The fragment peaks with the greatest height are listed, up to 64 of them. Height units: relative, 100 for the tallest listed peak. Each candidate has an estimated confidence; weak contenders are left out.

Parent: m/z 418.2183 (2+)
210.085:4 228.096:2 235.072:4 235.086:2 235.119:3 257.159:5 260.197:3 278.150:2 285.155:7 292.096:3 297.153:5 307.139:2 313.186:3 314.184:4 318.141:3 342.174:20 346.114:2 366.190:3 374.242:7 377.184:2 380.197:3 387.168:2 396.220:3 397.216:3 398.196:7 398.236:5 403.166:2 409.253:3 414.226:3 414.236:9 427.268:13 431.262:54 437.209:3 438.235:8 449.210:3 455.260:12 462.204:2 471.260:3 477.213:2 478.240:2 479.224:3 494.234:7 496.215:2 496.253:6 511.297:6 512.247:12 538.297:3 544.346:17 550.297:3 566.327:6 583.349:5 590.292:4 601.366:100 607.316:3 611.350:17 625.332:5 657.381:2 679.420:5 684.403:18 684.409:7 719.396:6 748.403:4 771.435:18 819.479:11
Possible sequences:
#1 SM(ox)GLGNIK - 99%
Modified residues: oxidation on M2
Calculated mass: 834.4269 Da
Matched intensity: 51%
Cleavages seen: 6 of 7
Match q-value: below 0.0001
From protein: Immunity protein CdzI (cdzI, A0A0H3IZB7)
Residues: 60-67
Protein's organism: Caulobacter vibrioides
Neutral mass: 834.422 Da
Stretches of unproven order: I7-K8
Fragment matches: 228.096 b3-64, 235.072 b2, 260.197 y2, 285.155 int. LGN, 292.096 b3, 366.190 y7-17(2+), 374.242 y3, 387.168 b4-18, 414.236 y4-17, 431.262 y4, 462.204 b5, 512.247 b6-64, 544.346 y5, 601.366 y6, 625.332 b7-64, 684.403 y7-64, 748.403 y7

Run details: The biological source of the sample is Caulobacter vibrioides NA1000. Experimental condition: strain: NA1000; material: whole cells. Digested with trypsin. Spectra from timsTOF Pro.